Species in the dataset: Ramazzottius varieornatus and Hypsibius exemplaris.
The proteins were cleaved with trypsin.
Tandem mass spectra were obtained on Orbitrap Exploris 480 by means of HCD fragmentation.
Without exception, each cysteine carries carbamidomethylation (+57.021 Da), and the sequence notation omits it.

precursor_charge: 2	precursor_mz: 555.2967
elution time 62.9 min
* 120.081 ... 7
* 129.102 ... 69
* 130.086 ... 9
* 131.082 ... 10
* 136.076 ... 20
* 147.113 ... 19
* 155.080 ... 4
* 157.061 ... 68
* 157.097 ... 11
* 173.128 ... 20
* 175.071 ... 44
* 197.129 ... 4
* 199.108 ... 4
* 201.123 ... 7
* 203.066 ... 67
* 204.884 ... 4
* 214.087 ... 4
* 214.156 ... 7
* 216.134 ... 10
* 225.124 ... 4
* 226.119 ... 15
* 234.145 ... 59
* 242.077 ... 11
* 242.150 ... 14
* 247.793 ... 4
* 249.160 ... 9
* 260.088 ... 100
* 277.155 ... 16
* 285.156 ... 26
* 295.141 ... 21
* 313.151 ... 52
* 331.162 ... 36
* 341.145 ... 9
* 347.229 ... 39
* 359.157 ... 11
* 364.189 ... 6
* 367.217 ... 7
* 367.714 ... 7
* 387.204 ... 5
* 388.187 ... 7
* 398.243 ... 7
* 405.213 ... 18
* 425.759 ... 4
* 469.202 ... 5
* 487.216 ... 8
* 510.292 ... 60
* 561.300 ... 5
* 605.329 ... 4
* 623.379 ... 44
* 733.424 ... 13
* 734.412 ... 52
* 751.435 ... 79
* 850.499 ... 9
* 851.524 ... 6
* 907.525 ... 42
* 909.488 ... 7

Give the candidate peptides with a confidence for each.
1. SDGVQIYLSK, 0.99

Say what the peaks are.
260.09 is b3 | 751.44 is y6 | 129.10 is y1-H2O | 203.07 is b2 | 510.29 is y4 | 234.15 is y2 | 734.41 is y6-NH3 | 175.07 is a2 | 623.38 is y5 | 907.53 is y8 | 347.23 is y3 | 331.16 is a4 | 285.16 is int GVQ | 173.13 is int LS-CO | 136.08 is imm. Y | 147.11 is y1 | 405.21 is int QIY | 277.16 is int IY | 242.15 is int QI | 733.42 is y6-H2O | 359.16 is b4 | 157.10 is int GV | 242.08 is b3-H2O | 216.13 is y2-H2O | 850.50 is y7 | 249.16 is int IY-CO | 130.09 is y1-NH3 | 341.15 is b4-H2O | 487.22 is b5 | 201.12 is int LS | 398.24 is int GVQI | 214.16 is int QI-CO | 367.22 is y6-H2O²⁺ | 364.19 is int YLS | 469.20 is b5-H2O | 425.76 is y7²⁺

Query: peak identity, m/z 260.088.
m/z 260.088 is due to b3, that is, the first 3 residues (SDG), charge 1+.

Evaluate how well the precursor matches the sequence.
The theoretical m/z is 555.2955, which gives an error of +2.2 ppm.

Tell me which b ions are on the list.
b2, b3, b4 and b5.

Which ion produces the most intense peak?
m/z 260.088 is b3: the first 3 residues (SDG), charge 1+.